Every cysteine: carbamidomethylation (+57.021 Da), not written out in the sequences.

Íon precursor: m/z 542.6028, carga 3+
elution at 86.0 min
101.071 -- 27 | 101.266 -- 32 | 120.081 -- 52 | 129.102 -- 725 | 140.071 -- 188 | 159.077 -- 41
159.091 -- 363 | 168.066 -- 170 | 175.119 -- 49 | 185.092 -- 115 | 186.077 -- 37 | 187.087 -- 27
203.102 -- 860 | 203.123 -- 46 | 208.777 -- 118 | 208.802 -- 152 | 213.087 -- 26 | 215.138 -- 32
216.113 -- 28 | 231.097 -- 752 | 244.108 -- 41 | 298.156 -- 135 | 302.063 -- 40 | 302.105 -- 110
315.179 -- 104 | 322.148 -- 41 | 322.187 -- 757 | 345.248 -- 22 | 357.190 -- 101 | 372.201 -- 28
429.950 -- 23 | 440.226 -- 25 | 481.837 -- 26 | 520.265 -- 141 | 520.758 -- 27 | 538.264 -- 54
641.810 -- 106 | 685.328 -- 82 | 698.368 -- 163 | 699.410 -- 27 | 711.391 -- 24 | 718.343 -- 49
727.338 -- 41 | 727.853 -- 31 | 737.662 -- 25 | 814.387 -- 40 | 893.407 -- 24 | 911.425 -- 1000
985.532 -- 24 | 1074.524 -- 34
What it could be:
1. TELGWKPEFTDFR (confidence 0.99)
Mods: none
Chemical formula: C76H108N18O22
Matched intensity: 66%
Cleavages seen: 8 of 12
Taxon: Liquorilactobacillus hordei
Neutral mass: 1624.787 Da
Residues whose order the peaks leave open: T1-E2, G4-W5, P7-E8, T10-D11
Peak labels: 120.08 -> Imm-F | 159.09 -> Imm-W | 175.12 -> y1 | 203.10 -> a2 | 213.09 -> b2-H2O | 216.11 -> internal-GW-CO | 231.10 -> b2 | 244.11 -> internal-GW | 315.18 -> internal-WK | 322.19 -> y2 | 357.19 -> internal-LGW | 372.20 -> internal-GWK | 520.27 -> y8(2+) | 538.26 -> y4 | 641.81 -> y10(2+) | 685.33 -> y5 | 698.37 -> y11(2+) | 893.41 -> y7-H2O | 911.43 -> y7

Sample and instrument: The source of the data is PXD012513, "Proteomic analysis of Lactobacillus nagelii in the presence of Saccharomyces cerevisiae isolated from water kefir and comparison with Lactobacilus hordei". Conditions of this sample: organism: Liquorilactobacillus hordei; strain: TMW 1.1822; material: whole culture cells; treatment: none (single culture); time: 10 hour; medium: water kefir medium. The peptides result from digestion with trypsin. Mass spectrometer Q Exactive HF, fragmentation HCD.